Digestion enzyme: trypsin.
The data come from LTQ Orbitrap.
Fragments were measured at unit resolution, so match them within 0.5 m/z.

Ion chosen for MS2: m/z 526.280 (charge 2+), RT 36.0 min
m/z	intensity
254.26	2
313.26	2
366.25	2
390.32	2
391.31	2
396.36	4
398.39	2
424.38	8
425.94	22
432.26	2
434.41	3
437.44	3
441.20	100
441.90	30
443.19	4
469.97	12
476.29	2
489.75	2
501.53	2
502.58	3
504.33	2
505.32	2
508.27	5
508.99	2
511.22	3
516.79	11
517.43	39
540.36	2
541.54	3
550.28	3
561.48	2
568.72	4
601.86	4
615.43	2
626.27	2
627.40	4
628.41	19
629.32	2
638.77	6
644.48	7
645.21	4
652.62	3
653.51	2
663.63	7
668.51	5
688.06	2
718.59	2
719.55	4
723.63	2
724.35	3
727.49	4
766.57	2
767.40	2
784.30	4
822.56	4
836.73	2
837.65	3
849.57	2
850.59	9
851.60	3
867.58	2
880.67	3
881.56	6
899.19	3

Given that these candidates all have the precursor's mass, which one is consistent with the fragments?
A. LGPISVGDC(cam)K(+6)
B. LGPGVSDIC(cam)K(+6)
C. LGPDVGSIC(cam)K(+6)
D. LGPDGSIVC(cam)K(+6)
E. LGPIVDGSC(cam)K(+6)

Candidate B, LGPGVSDIC(cam)K(+6).

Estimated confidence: secure, 99%
Interpreted peaks: 441.20: y8(2+); 517.43: p-H2O(2+); 628.41: y5; 469.97: y9(2+); 424.38: b5; 727.49: y6; 396.36: a5; 313.26: y2; 629.32: y5 isotope